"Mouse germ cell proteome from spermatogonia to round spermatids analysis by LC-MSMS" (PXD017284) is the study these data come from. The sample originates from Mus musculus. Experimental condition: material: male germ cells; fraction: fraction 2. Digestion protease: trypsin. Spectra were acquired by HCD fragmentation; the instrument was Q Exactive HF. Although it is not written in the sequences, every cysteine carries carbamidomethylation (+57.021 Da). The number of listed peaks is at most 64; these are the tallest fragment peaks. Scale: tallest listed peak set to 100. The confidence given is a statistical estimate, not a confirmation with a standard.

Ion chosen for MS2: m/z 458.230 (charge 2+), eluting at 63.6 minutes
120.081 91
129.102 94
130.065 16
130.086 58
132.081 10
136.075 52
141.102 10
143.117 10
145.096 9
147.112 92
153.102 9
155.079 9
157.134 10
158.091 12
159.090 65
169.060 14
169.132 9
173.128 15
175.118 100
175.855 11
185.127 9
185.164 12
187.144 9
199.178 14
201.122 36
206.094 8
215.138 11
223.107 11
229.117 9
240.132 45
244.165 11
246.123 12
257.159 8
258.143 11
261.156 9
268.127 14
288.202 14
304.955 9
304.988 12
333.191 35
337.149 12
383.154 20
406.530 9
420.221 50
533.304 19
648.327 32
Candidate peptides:
* (-17.03)-QGVDLSWK (confident, 99%)
Chemical formula: C42H62N10O13; Monoisotopic mass: 914.4498 Da; Share of listed intensity explained: 47%; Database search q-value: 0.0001; Protein: GPI inositol-deacylase (Pgap1, Q3UUQ7); Taxon: Mus musculus; Neutral mass: 914.445 Da; Residues whose order the peaks leave open: Q1-G2
Assigned peaks:
120.081 91 none
129.102 94 y1-H2O
130.065 16 none
130.086 58 y1-NH3
132.081 10 none
136.075 52 none
141.102 10 none
143.117 10 none
145.096 9 none
147.112 92 y1
153.102 9 none
155.079 9 none
157.134 10 none
158.091 12 none
159.090 65 imm. W
169.060 14 b2
169.132 9 none
173.128 15 none
175.118 100 none
175.855 11 none
185.127 9 none
185.164 12 none
187.144 9 none
199.178 14 none
201.122 36 none
206.094 8 none
215.138 11 none
223.107 11 none
229.117 9 none
240.132 45 a3
244.165 11 none
246.123 12 none
257.159 8 none
258.143 11 none
261.156 9 none
268.127 14 b3
288.202 14 none
304.955 9 none
304.988 12 none
333.191 35 y2
337.149 12 none
383.154 20 b4
406.530 9 none
420.221 50 y3
533.304 19 y4
648.327 32 y5